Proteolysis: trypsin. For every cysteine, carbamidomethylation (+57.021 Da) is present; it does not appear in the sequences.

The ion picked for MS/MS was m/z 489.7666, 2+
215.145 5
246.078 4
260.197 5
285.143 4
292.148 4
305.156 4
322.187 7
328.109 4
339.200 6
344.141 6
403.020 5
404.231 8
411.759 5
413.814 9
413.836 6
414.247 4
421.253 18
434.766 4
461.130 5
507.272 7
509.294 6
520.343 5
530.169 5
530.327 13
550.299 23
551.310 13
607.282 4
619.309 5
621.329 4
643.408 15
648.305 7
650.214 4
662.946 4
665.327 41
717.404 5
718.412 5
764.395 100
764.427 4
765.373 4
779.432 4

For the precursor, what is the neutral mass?
Multiplying (m/z − 1.00728) by 2 gives a neutral mass of 977.519 Da.

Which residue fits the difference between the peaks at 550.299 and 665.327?
The spacing comes out at 115.028. That corresponds to aspartate (D), residue mass 115.027.

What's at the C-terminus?
Arginine, R.

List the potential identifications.
TLVDEVFR
Probability correct: 99%
Close rivals: none in contention

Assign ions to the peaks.
322.19 -> y2, 404.23 -> y3-NH3, 421.25 -> y3, 550.30 -> y4, 648.31 -> y5-NH3, 665.33 -> y5, 764.40 -> y6

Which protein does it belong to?
Replication protein A 32 kDa subunit (RPA2, P15927), residues 58 to 65.

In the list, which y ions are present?
y2, y3, y4, y5 and y6.